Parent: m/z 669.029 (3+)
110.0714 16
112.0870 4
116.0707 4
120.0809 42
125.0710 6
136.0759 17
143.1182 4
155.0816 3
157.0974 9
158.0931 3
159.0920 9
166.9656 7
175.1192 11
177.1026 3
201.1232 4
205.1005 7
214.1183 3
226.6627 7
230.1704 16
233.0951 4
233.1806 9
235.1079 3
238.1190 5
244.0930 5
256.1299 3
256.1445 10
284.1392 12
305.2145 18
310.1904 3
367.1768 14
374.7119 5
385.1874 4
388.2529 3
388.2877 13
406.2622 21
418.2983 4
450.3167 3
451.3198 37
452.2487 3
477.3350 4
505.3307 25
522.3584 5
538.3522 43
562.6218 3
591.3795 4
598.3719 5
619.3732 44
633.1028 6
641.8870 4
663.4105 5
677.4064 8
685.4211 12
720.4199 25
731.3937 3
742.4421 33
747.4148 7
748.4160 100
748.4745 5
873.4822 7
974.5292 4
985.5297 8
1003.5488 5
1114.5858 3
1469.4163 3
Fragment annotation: 451.3198 [y_1], 538.3522 [y_2], 685.4211 [y_3], 742.4421 [y_4], 873.4822 [y_5], 974.5292 [y_6], 406.2622 [b_1], 505.3307 [b_2], 619.3732 [b_3], 748.4160 [b_4], 731.3937 [b_4-NH3], 1114.5858 [b_7-H2O], 477.3350 [a_2], 591.3795 [a_3], 720.4199 [a_4], 205.1005 [TM-CO internal], 214.1183 [VN internal], 233.0951 [TM internal], 235.1079 [FS internal], 244.0930 [NE internal], 256.1445 [PW-CO internal], 284.1392 [PW internal], 367.1768 [PWT-H2O internal], 385.1874 [PWT internal], 120.0809 [immonium F], 159.0920 [immonium W], 305.2145 [cleaved tag]
Matches:
1. [+304.2071]-TVNEPWTMGFSK[+304.2071] - high
Formula: C79[13C]14H143N17[15N]4O25S | Bond coverage: 10 of 11 | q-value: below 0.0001 | Protein's organism: Homo sapiens | Observed mass: 2004.065 Da

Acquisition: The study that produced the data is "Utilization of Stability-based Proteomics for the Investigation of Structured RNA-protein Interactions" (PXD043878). Biological source: Homo sapiens. Sample details: strain: LNCaP; material: nuclear lysate. Digestion: trypsin. Mass spectrometer Orbitrap Exploris 480, fragmentation HCD.